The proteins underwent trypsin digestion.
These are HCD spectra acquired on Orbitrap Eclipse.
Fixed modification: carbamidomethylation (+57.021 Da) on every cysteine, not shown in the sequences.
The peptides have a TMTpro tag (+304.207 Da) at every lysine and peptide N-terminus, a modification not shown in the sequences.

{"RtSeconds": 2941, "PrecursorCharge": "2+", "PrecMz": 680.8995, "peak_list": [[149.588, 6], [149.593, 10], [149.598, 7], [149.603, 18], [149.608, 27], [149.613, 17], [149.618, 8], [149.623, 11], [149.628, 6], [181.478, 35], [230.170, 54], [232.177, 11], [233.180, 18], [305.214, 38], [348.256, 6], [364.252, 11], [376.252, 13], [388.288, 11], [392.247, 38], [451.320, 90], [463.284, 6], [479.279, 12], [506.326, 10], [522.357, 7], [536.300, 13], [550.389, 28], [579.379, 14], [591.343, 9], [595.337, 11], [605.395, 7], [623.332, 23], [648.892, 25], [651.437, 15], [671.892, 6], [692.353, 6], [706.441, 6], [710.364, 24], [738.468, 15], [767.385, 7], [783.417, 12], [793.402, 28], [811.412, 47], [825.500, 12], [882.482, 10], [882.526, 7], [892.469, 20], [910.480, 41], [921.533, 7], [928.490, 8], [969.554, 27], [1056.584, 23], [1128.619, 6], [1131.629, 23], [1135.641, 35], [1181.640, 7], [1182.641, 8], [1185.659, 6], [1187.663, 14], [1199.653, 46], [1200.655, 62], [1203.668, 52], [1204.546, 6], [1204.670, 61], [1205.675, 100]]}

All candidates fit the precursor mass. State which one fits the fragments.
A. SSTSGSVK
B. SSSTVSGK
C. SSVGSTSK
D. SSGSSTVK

Option D: SSGSSTVK. Series b and y, matched ions: 8 for A, 6 for B, 6 for C and 14 for D.

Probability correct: 99%
Peak annotations:
mz,ion
305.214,intact tag
364.252,a1
392.247,b1
451.320,y1
479.279,b2
536.300,b3
550.389,y2
595.337,a4
623.332,b4
651.437,y3
671.892,parent-H2O(2+)
692.353,b5-H2O
710.364,b5
738.468,y4
783.417,a6
793.402,b6-H2O
811.412,b6
825.500,y5
882.482,a7
882.526,y6
892.469,b7-H2O
910.480,b7
969.554,y7